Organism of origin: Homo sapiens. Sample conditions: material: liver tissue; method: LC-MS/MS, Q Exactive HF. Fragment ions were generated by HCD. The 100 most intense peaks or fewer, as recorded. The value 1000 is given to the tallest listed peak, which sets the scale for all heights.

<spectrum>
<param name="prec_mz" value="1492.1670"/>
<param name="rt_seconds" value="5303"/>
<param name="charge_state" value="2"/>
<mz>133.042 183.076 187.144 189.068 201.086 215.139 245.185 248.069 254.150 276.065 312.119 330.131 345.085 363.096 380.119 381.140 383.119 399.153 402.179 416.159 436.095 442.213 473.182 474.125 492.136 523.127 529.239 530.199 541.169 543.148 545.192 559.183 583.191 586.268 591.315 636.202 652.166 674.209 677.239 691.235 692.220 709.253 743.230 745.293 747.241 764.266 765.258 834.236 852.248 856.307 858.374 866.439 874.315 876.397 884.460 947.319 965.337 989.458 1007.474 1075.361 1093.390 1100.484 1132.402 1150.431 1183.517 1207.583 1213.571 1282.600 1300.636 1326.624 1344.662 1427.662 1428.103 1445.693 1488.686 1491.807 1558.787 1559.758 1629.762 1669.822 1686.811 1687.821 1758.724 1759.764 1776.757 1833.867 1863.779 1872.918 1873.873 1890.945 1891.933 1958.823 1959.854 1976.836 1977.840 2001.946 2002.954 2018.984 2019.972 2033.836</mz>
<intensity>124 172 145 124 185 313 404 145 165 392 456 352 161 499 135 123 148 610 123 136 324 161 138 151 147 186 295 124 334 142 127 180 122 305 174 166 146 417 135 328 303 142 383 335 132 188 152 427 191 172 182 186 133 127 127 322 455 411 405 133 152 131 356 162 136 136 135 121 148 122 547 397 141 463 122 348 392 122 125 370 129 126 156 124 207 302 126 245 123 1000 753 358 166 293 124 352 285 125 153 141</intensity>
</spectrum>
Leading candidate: EAESC[+57.0215]DC[+57.0215]LQGFQLTHSLGGGTGSGMGTLL, 0.99
PTMs: carbamidomethylation on C5 and carbamidomethylation on C7
Identified fragments: C(cam) immonium 133.04 | b2-H2O+ 183.08 | internal LT-CO 187.14 | internal GM 189.07 | b2+ 201.09 | internal LT 215.14 | y2+ 245.19 | internal SC[+57.0215] 248.07 | internal C[+57.0215]D 276.07 | b3-H2O+ 312.12 | b3+ 330.13 | internal SC[+57.0215]D-H2O 345.09 | internal SC[+57.0215]D 363.10 | b4-H2O+ 399.15 | internal C[+57.0215]LQ 402.18 | internal C[+57.0215]DC[+57.0215] 436.10 | internal ESC[+57.0215]D 492.14 | internal SC[+57.0215]DC[+57.0215] 523.13 | b5-H2O+ 559.18 | y6+ 591.32 | b6-H2O+ 674.21 | b6+ 692.22 | b7-H2O+ 834.24 | b7+ 852.25 | b8-H2O+ 947.32 | b8+ 965.34 | y12-H2O+ 989.46 | y12+ 1007.47 | b9-H2O+ 1075.36 | b9+ 1093.39 | b10-H2O+ 1132.40 | b10+ 1150.43 | y14+ 1207.58 | y15-H2O+ 1326.62 | y15+ 1344.66 | y28++ 1427.66 | y16+ 1445.69 | y17+ 1558.79 | y18-NH3+ 1669.82 | b15-H2O+ 1758.72 | b15+ 1776.76 | b16+ 1863.78 | y20-H2O+ 1872.92 | y20-NH3+ 1873.87 | y20+ 1890.95 | y20+ iso1 1891.93 | b17-H2O+ 1958.82 | b17-NH3+ 1959.85 | b17+ 1976.84 | b17+ iso1 1977.84 | y21-NH3+ 2001.95 | y21-NH3+ iso1 2002.95 | y21+ 2018.98 | y21+ iso1 2019.97 | b18+ 2033.84